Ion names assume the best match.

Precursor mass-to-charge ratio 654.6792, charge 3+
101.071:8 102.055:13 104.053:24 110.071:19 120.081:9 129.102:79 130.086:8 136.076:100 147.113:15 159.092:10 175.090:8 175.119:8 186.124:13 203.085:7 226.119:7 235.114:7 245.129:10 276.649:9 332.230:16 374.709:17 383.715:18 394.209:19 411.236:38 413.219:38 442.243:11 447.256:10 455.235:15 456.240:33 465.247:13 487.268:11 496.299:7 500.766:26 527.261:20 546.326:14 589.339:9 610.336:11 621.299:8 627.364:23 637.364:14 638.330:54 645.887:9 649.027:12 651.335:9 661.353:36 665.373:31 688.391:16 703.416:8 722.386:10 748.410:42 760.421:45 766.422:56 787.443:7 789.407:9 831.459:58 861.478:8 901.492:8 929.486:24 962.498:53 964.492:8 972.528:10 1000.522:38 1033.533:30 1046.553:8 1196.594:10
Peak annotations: {"147.113": "y1 +K", "332.230": "y3 +GK", "447.256": "y4 +D", "546.326": "y5 +V", "661.353": "y6 +D", "760.421": "y7 +V", "831.459": "y8 +A", "962.498": "y9 +M", "1033.533": "y10 +A", "1196.594": "y11 +Y", "455.235": "b4", "276.649": "b5^2 +P", "665.373": "b6 +L", "766.422": "b7 +T", "383.715": "b7^2", "929.486": "b8 +Y", "465.247": "b8^2", "1000.522": "b9 +A", "500.766": "b9^2", "651.335": "b12^2 +MAV", "129.102": "y1-H2O", "130.086": "y1-NH3", "748.410": "b7-H2O", "374.709": "b7-H2O^2", "456.240": "b8-H2O^2", "901.492": "a8", "972.528": "a9", "175.090": "int AM-CO", "186.124": "int GK", "203.085": "int AM", "104.053": "Imm-M", "136.076": "Imm-Y"}
Possible identities:
- NRPSPLTYAMAVDVDGKK, probability 99%
Formula: C85H140N24O27S; Precursor error: +6.0 ppm; Intensity explained: 66%; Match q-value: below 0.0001; Protein: Redoxin domain protein (Amuc_0260, B2UMF4); Location: 123-140; Organism: Akkermansia muciniphila

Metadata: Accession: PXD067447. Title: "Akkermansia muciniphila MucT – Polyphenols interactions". In terms of species, the sample is from Akkermansia muciniphila ATCC BAA-835. Recorded for this sample: strain: MucT (ATCC BAA-835); material: cells; medium: basal medium; treatment: vehicle control; time: 12 h. Proteolysis: trypsin. Precursors were fragmented using HCD; instrument: Orbitrap Exploris 480.